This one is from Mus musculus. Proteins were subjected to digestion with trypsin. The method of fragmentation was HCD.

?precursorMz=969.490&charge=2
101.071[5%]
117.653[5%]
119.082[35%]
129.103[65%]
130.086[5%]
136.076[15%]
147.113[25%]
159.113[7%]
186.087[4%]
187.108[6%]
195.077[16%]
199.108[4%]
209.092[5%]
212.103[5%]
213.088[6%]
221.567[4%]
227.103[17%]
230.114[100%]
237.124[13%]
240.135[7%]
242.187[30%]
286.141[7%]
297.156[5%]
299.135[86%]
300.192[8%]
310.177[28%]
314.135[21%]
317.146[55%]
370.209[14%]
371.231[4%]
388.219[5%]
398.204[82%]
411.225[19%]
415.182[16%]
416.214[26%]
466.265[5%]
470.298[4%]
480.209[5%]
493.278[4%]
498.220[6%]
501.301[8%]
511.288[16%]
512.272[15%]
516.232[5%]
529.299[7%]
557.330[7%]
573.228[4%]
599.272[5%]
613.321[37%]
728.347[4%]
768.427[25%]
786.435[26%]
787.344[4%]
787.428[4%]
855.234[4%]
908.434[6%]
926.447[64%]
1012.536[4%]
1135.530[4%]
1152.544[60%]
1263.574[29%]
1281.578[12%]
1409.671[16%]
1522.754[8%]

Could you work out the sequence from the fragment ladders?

Charge 2+ and m/z 969.490 put the neutral mass of the precursor at 1936.965 Da.

The y-ion series, read from the C-terminus, with a start of 19.018 (water plus a proton):
y1 147.113: +128.095 = K
y2 310.177: +163.064 = Y
y3 411.225: +101.048 = T
y4 512.272: +101.047 = T
y5 613.321: +101.049 = T
y6 728.347: +115.026 = D
y8 926.447: +198.100 = a gap (could be P + T, in either order)
y10 1152.544: +226.097 = a gap (could be E + P, in either order)
y11 1281.578: +129.034 = E
y12 1409.671: +128.093 = K
y13 1522.754: +113.083 = L/I
End of the y ladder to MH+: 415.22 = an unassigned stretch

b series (read from the N-terminus; start 1.007, a proton):
b2 230.114: +229.107 = a gap (could be Q + T, in either order)
b3 317.146: +87.032 = S
b4 416.214: +99.068 = V
b5 529.299: +113.085 = L/I
b7 786.435: +257.136 = a gap (could be A + W, or E + K, or R + T, in either order)
b9 1012.536: +226.101 = a gap (could be E + P, in either order)

Reading, N- to C-terminus: [gap 229.107]SVLKE[gap 226.101][gap 198.100]DTTTYK (unresolved stretches are given as masses). Each L may be isoleucine.

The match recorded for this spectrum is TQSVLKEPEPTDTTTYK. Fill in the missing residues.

The gap of 229.107 is TQ, calculated 229.106.
The gap of 226.101 is PE, calculated 226.095.
The gap of 198.100 is PT, calculated 198.100.
Total: 1936.963 Da calculated, 1936.965 Da from the precursor.

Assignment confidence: near certain, 99%
Labelled peaks: imm. Q = 101.071; y(1)-H2O+ = 129.103; y(1)-NH3+ = 130.086; imm. Y = 136.076; y(1)+ = 147.113; int. SV-CO = 159.113; int. SV = 187.108; int. PT = 199.108; int. EP-H2O = 209.092; b(2)-H2O+ = 212.103; b(2)-NH3+ = 213.088; int. EP = 227.103; b(2)+ = 230.114; int. LK = 242.187; b(3)-H2O+ = 299.135; int. SVL = 300.192; y(2)+ = 310.177; int. PTD = 314.135; b(3)+ = 317.146; int. LKE = 371.231; a(4)+ = 388.219; b(4)-H2O+ = 398.204; y(3)+ = 411.225; int. PTDT = 415.182; b(4)+ = 416.214; int. VLKE = 470.298; a(5)+ = 501.301; b(5)-H2O+ = 511.288; y(4)+ = 512.272; int. PTDTT = 516.232; b(5)+ = 529.299; y(5)+ = 613.321; y(6)+ = 728.347; b(7)-H2O+ = 768.427; b(7)+ = 786.435; y(8)-H2O+ = 908.434; y(8)+ = 926.447; b(9)+ = 1012.536; y(10)+ = 1152.544; y(11)-H2O+ = 1263.574; y(11)+ = 1281.578; y(12)+ = 1409.671; y(13)+ = 1522.754